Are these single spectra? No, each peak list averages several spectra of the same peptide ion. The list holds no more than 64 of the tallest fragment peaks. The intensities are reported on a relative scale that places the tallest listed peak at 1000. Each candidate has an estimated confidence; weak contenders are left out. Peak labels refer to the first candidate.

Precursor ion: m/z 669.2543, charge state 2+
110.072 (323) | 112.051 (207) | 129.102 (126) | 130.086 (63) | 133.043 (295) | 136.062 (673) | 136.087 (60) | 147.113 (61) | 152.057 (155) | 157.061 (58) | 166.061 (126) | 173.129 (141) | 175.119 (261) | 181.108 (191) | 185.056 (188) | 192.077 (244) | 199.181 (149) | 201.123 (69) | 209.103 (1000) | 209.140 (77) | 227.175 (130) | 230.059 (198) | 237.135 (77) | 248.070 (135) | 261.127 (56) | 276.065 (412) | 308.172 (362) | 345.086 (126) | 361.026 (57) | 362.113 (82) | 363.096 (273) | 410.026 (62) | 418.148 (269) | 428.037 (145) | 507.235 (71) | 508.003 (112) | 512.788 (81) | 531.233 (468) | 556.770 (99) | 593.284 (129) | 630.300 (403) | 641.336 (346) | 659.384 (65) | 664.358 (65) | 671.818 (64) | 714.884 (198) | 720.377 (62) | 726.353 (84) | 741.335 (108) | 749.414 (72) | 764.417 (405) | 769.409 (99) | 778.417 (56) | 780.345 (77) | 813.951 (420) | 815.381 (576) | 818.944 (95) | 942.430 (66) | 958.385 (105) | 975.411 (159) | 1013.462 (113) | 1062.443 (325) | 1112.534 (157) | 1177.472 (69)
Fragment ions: [(175.119, "y1 +R"), (418.148, "y2 +Y[+79.9663]"), (531.233, "y3 +L"), (630.300, "y4 +V"), (815.381, "y6 +GQ"), (975.411, "y7 +C[+57.0215]"), (1062.443, "y8 +S"), (1177.472, "y9 +D"), (276.065, "b2 +C[+57.0215]D"), (363.096, "b3 +S"), (741.335, "y5-NH3"), (958.385, "y7-NH3"), (345.086, "b3-H2O"), (133.043, "a1"), (248.070, "a2")]
Top hit: C[+57.0215]DSC[+57.0215]GQVLY[+79.9663]R (99%)
Chemical formula: C50H81N16O21PS2
Monoisotopic mass: 1336.4941 Da
Matched intensity: 33%
Backbone bonds with an ion: 8 of 9

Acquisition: The sample is from Escherichia coli. Acquired with HCD fragmentation.